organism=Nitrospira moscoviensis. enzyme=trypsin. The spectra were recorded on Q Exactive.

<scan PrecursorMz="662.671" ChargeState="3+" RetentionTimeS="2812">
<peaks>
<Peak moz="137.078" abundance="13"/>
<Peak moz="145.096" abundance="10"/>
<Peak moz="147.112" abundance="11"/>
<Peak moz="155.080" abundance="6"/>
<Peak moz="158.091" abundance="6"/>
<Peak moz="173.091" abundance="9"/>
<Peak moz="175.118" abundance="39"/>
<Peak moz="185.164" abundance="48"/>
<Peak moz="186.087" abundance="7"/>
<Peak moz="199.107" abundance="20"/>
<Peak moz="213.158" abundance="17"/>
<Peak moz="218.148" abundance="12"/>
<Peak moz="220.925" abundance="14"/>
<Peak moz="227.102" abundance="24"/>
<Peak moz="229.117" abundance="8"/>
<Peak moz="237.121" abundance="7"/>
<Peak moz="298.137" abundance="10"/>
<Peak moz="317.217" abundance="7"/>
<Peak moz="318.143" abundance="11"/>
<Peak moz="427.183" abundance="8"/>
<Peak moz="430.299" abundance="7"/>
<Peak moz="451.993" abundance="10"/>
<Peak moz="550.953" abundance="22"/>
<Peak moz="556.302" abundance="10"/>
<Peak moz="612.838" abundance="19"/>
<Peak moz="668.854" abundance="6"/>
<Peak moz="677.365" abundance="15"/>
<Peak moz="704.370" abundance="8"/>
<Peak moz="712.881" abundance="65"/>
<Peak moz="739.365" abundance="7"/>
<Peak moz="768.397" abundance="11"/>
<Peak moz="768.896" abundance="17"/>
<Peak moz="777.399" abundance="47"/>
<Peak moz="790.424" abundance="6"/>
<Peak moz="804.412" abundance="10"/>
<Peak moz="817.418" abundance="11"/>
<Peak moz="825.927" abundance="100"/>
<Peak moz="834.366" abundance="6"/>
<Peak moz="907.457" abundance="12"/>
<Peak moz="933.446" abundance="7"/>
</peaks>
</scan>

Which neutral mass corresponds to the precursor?
Neutral mass = 3 × (m/z − 1.00728) = 1984.991 Da.

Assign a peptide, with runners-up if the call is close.
ATYPEAELQAHLTETRR
P(correct): 0.99

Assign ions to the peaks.
a2 145.096, b2-H2O 155.080, y1-NH3 158.091, b2 173.091, y1 175.118, int(PE-CO) 199.107, int(PE) 227.102, int(PEA) 298.137, b3-H2O 318.143, int(PEAE) 427.183, y14^3 550.953, y9^2 556.302, y10^2 612.838, y11-NH3^2 668.854, y11^2 677.365, y12-NH3^2 704.370, y12^2 712.881, y13-H2O^2 768.397, y13-NH3^2 768.896, y13^2 777.399, y14-NH3^2 817.418, y14^2 825.927, y15^2 907.457